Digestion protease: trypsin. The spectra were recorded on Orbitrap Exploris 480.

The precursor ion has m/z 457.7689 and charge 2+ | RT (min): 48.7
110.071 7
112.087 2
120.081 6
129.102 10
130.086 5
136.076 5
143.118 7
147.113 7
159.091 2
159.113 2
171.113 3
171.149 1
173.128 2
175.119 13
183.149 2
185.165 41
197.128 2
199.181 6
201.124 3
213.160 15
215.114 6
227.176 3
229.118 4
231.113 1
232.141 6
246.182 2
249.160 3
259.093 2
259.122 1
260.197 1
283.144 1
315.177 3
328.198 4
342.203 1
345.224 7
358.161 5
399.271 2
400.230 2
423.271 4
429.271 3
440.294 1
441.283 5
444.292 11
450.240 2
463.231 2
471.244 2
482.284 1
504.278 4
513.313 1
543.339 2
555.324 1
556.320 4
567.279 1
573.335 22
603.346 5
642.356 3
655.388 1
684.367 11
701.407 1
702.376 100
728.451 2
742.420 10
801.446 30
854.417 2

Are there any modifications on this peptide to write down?
No, none to report.

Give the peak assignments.
175.119 is y1, 232.141 is y2, 345.224 is y3, 444.292 is y4, 573.335 is y5, 702.376 is y6, 801.446 is y7, 213.160 is b2, 342.203 is b3, 471.244 is b4, 215.114 is y2-NH3, 328.198 is y3-NH3, 555.324 is y5-H2O, 684.367 is y6-H2O, 185.165 is a2, 143.118 is internal IG-CO, 171.113 is internal IG, 201.124 is internal VE-CO, 229.118 is internal VE, 259.093 is internal EE, 358.161 is internal VEE, 112.087 is immonium R-NH3

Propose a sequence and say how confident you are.
IVEEVIGR
P(correct): 0.99
Could also be: nothing close

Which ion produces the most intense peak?
At m/z 702.376 the ion is y6, which denotes the last 6 residues (EEVIGR), charge 1+.

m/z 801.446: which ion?
m/z 801.446: y7, the last 7 residues (VEEVIGR), charge 1+.

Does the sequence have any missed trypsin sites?
None.